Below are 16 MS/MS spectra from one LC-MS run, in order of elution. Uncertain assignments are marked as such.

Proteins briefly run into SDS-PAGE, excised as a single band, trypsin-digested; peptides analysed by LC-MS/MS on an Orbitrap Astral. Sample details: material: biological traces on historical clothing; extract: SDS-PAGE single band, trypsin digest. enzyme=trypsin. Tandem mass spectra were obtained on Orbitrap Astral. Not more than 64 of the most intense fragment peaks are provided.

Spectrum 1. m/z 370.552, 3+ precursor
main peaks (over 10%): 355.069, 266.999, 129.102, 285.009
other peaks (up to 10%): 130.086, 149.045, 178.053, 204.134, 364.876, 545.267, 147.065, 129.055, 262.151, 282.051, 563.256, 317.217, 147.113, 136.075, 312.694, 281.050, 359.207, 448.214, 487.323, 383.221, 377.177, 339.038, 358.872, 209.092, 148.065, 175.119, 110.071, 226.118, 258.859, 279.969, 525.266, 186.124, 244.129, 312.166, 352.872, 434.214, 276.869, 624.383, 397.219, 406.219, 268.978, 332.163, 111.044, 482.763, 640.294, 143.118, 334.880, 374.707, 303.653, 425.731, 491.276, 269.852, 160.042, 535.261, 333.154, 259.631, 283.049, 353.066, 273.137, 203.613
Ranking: {"KN[+0.9840]KNHGILGK": 0.95, "KNKN[+0.9840]HGILGK": 0.05}
Localization is not certain.
Marked peaks (best match): 147.113 = y1, 204.134 = y2, 317.217 = y3, 487.323 = y5, 624.383 = y6, 312.694 = y6^2, 491.276 = y9^2, 244.129 = b2, 312.166 = b5^2, 397.219 = b7^2, 129.102 = y1-18, 130.086 = y1-17, 186.124 = y2-18, 482.763 = y9-17^2, 226.118 = b2-18, 303.653 = b5-17^2, 332.163 = b6-17^2, 364.876 = parent-17^3, 110.071 = immonium H

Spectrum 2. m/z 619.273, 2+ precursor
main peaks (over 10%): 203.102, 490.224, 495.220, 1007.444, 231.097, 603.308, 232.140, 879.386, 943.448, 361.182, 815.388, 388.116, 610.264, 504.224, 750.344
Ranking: {"TEQEM[+15.9949]LEQ[+0.9840]GR": 0.99}
Marked peaks: 232.140 = y2, 361.182 = y3, 490.224 = y4, 603.308 = y5, 750.344 = y6, 879.386 = y7, 1007.444 = y8, 504.224 = y8^2, 231.097 = b2, 815.388 = y7-64, 943.448 = y8-64, 495.220 = y8-18^2, 203.102 = a2, 610.264 = parent-18^2

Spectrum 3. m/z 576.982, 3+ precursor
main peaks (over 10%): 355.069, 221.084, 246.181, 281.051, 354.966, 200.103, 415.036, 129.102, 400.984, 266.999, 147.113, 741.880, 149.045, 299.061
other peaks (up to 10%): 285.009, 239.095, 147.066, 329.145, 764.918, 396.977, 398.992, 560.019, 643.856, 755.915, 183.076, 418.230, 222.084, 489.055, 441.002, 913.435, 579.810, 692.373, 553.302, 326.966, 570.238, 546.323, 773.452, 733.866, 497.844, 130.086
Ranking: {"AQEIKGEAQQVKGDVK at M+1": 0.50, "AQELKGEAQQVKGDVK at M+1": 0.50}
Mass alone cannot separate the I and L versions.
Marked peaks (best match): 147.113 = y1, 246.181 = y2, 418.230 = y4, 546.323 = y5, 773.452 = y7, 579.810 = y11^2, 643.856 = y12^2, 764.918 = y14^2, 200.103 = b2, 329.145 = b3, 741.880 = b14^2, 129.102 = y1-18, 130.086 = y1-17, 755.915 = y14-18^2, 183.076 = b2-17, 553.302 = b5-17

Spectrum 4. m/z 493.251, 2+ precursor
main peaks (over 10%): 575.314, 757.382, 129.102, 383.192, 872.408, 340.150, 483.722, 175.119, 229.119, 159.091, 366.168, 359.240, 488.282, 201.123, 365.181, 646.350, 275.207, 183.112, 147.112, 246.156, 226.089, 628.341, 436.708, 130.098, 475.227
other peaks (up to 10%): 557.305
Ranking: {"LDE[-18.0106]ASELAR": 0.90}
Marked peaks: 175.119 = y1, 246.156 = y2, 359.240 = y3, 488.282 = y4, 575.314 = y5, 646.350 = y6, 757.382 = y7, 872.408 = y8, 436.708 = y8^2, 229.119 = b2, 340.150 = b3, 557.305 = y5-18, 628.341 = y6-18, 201.123 = a2

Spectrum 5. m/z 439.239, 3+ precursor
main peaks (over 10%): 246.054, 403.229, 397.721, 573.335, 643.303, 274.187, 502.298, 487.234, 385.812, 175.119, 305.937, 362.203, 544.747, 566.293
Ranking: {"EVREEVAVEVR at M+1": 0.98}
Marked peaks: 175.119 = y1, 274.187 = y2, 403.229 = y3, 502.298 = y4, 573.335 = y5, 643.303 = b5

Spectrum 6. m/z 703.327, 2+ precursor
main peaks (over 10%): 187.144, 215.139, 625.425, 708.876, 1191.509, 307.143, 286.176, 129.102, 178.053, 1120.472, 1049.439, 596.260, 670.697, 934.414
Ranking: {"TLAADM[+15.9949]THEIC[+57.0215]K": 0.90}
Marked peaks: 307.143 = y2, 934.414 = y7, 1049.439 = y8, 1120.472 = y9, 1191.509 = y10, 596.260 = y10^2, 215.139 = b2, 286.176 = b3, 129.102 = y1-18, 187.144 = a2

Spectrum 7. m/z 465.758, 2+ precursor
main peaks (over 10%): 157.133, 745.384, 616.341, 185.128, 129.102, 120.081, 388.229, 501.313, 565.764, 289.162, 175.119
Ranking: {"ALEDIVNR at M+1": 0.99}
Marked peaks: 175.119 = y1, 289.162 = y2, 388.229 = y3, 501.313 = y4, 616.341 = y5, 745.384 = y6, 185.128 = b2, 157.133 = a2

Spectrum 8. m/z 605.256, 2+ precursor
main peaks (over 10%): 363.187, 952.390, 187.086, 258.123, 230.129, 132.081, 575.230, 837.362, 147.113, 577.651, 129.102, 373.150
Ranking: {"AWDYVD[-18.0106]DTDK": 0.40, "AWDYVDD[-18.0106]TDK": 0.40, "AWDYVDDT[-18.0106]DK": 0.05}
Localization is not certain.
Marked peaks (best match): 147.113 = y1, 363.187 = y3, 575.230 = y5, 837.362 = y7, 952.390 = y8, 258.123 = b2, 373.150 = b3, 129.102 = y1-18, 230.129 = a2

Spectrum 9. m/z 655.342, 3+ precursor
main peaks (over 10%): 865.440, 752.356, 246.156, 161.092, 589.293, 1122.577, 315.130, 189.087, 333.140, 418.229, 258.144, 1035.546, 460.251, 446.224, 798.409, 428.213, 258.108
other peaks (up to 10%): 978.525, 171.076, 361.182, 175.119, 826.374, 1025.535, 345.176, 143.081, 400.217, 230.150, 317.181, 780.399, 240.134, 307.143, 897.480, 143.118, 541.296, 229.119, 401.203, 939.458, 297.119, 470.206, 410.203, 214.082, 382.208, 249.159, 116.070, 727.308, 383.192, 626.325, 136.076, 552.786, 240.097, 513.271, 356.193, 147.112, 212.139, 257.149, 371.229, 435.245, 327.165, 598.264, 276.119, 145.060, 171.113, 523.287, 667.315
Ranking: {"LSGRPDATVQLVEQYC[+57.0215]K": 0.90}
Marked peaks: 147.112 = y1, 307.143 = y2, 470.206 = y3, 598.264 = y4, 727.308 = y5, 826.374 = y6, 939.458 = y7, 258.144 = b3, 626.325 = b6, 798.409 = b8, 897.480 = b9, 1025.535 = b10, 513.271 = b10^2, 240.134 = b3-18, 780.399 = b8-18, 230.150 = a3, 136.076 = immonium Y

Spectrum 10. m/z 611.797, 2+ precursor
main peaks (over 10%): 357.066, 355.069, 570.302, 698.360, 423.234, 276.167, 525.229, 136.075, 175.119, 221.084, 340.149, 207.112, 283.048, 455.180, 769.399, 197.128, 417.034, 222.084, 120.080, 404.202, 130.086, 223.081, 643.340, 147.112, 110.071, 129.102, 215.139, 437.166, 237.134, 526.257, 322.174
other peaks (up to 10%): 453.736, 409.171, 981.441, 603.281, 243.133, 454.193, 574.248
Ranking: {"E[-18.0106]LDNAQFFTR": 0.75, "ELD[-18.0106]NAQFFTR": 0.15}
Localization is not certain.
Marked peaks (best match): 175.119 = y1, 276.167 = y2, 423.234 = y3, 570.302 = y4, 698.360 = y5, 769.399 = y6, 340.149 = b3, 454.193 = b4, 525.229 = b5, 981.441 = y8-17, 207.112 = b2-18, 437.166 = b4-17, 197.128 = a2, 603.281 = parent-17^2, 120.080 = immonium F

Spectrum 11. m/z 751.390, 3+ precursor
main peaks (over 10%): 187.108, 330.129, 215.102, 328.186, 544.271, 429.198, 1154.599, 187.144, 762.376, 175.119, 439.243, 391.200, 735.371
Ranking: {"DVDVLIQTDVGVQALASHPM[+15.9949]K": 0.80, "DVDLLVQTDVGVQALASHPM[+15.9949]K": 0.10}
Another sequence also explains some of the peaks.
Marked peaks (best match): 391.200 = y3, 1154.599 = y11, 735.371 = y14^2, 215.102 = b2, 330.129 = b3, 429.198 = b4, 187.108 = a2, 328.186 = int(DVL)

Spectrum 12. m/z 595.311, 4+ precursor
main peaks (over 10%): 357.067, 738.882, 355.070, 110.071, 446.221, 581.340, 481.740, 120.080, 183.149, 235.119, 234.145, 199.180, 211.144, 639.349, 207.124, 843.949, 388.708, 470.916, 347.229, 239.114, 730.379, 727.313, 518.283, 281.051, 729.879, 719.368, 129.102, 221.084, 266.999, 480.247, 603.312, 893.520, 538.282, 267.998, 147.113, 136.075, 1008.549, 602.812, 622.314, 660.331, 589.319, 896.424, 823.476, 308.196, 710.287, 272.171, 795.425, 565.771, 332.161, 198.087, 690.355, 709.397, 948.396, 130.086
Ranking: {"MAFELPPLPYAHDALQPHISK at M+3": 0.99}
Marked peaks: 147.113 = y1, 234.145 = y2, 347.229 = y3, 581.340 = y5, 709.397 = y6, 893.520 = y8, 1008.549 = y9, 690.355 = y12^2, 738.882 = y13^2, 795.425 = y14^2, 843.949 = y15^2, 129.102 = y1-18, 130.086 = y1-17, 729.879 = y13-18^2, 308.196 = int(LPP), 332.161 = int(PYA), 639.349 = int(PPLPYA), 110.071 = immonium H, 120.080 = immonium F, 136.075 = immonium Y, 730.379 = y13-18^2 iso1

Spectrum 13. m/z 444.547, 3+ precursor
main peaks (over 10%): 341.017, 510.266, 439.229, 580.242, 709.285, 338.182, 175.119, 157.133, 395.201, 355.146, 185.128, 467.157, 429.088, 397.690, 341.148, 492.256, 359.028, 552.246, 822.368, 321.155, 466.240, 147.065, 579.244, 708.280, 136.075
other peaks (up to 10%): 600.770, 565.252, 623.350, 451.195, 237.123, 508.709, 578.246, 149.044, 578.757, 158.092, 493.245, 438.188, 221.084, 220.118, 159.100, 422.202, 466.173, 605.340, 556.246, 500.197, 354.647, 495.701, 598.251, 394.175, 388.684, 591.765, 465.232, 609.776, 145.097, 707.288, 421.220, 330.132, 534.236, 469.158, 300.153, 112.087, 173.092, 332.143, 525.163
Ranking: {"LIDECTFAYTR": 0.40, "LIDECTFATYR": 0.05}
These differ by one swap of neighbours.
Marked peaks (best match): 175.119 = y1, 439.229 = y3, 220.118 = y3^2, 510.266 = y4, 609.776 = y10^2, 822.368 = b7, 158.092 = y1-17, 421.220 = y3-18, 422.202 = y3-17, 492.256 = y4-18, 600.770 = y10-18^2, 556.246 = b5-18, 112.087 = immonium R-17, 136.075 = immonium Y

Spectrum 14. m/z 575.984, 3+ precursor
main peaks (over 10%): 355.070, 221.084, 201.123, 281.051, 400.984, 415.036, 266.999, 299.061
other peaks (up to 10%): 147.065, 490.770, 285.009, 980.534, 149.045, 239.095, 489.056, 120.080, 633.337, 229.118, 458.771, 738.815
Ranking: {"EVGLTFVPHLTPM[+15.9949]IR": 0.50, "DIGLTFVPHLTPM[+15.9949]IR": 0.10}
Another sequence also explains some of the peaks.
Marked peaks (best match): 633.337 = y5, 229.118 = b2, 980.534 = b9, 490.770 = b9^2, 201.123 = a2, 120.080 = immonium F

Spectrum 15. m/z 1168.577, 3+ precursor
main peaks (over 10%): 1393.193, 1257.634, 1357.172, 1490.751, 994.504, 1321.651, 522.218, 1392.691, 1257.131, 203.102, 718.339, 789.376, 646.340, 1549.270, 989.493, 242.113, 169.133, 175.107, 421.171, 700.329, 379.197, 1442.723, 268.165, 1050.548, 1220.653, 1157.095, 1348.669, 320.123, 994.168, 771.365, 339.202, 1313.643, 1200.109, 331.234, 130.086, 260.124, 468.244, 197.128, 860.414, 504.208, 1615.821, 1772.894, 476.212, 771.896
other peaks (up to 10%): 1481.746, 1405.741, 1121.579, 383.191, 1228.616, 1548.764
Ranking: {"TTGFDPVAAEGGSAAVEAVSAAHNAGISAFVGEELAK at M+2": 0.65, "TTGFDPVAAEGGSAAVETVGAAHNAGISAFVGEELAK at M+2": 0.25}
Another sequence also explains some of the peaks.
Marked peaks (best match): 331.234 = y3, 646.340 = y6, 1050.548 = y10, 1220.653 = y12, 1405.741 = y14, 771.896 = y15^2, 1200.109 = y25^2, 1228.616 = y26^2, 1257.131 = y27^2, 1321.651 = y28^2, 1357.172 = y29^2, 1392.691 = y30^2, 1490.751 = y32^2, 203.102 = b2, 260.124 = b3, 522.218 = b5, 718.339 = b7, 789.376 = b8, 860.414 = b9, 130.086 = y1-17, 1348.669 = y29-17^2, 1481.746 = y32-18^2, 242.113 = b3-18, 504.208 = b5-18, 700.329 = b7-18, 771.365 = b8-18, 175.107 = a2, 169.133 = int(PV-28), 197.128 = int(PV), 268.165 = int(PVA), 320.123 = int(GFD), 339.202 = int(PVAA), 383.191 = int(DPVA), 421.171 = int(TGFD), 468.244 = int(PVAAE), 1257.634 = y27^2 iso1, 1393.193 = y30^2 iso1

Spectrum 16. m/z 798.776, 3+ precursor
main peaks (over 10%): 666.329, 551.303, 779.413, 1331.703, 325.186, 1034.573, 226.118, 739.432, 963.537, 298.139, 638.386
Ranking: {"PQVSLITPNLPEAAALLDAPHAR": 0.90}
Marked peaks: 551.303 = y5, 666.329 = y6, 779.413 = y7, 963.537 = y9, 1034.573 = y10, 1331.703 = y13, 226.118 = b2, 325.186 = b3, 638.386 = b6, 739.432 = b7, 298.139 = int(PEA)